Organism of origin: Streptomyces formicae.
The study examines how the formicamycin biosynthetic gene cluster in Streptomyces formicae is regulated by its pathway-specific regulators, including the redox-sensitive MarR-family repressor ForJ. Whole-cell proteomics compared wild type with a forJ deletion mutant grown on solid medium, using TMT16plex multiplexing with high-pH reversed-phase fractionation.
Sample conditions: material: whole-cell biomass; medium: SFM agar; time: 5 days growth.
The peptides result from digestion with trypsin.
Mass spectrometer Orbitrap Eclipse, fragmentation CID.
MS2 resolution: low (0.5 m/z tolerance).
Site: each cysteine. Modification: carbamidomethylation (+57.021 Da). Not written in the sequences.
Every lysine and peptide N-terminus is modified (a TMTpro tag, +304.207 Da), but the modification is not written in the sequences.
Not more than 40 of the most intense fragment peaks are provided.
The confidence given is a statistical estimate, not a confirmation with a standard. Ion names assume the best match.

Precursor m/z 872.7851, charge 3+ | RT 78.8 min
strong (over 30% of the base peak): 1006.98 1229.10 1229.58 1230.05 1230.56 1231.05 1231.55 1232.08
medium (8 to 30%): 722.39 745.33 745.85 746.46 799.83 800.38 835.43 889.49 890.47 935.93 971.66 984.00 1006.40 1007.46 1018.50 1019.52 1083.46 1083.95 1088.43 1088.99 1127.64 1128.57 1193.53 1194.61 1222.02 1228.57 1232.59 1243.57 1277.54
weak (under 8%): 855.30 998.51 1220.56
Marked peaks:
y(9) 889.49
y(10) +E 1018.50
y(14)^2+ 745.85
b(4) 722.39
b(5) +L 835.43
b(6) +Y 998.51
b(7) +E 1127.64
b(11)^2+ 799.83
b(14)^2+ +EAA 935.93
b(16)^2+ +AA 1006.98
b(12)-H2O^2+ 855.30
y(9) iso1 890.47
y(10) iso1 1019.52
Shortlist:
1) FAQALYEGREEEAAAAYPLGR [90%]
Calculated mass: 2615.3305 Da; Error: +1.2 ppm; Matched intensity: 18%; Cleavages seen: 8 of 20; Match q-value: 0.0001; From protein: Putative short chain oxidoreductase (KY5_1079c, A0A291Q3M2); Organism: Streptomyces formicae; Neutral mass: 2615.333 Da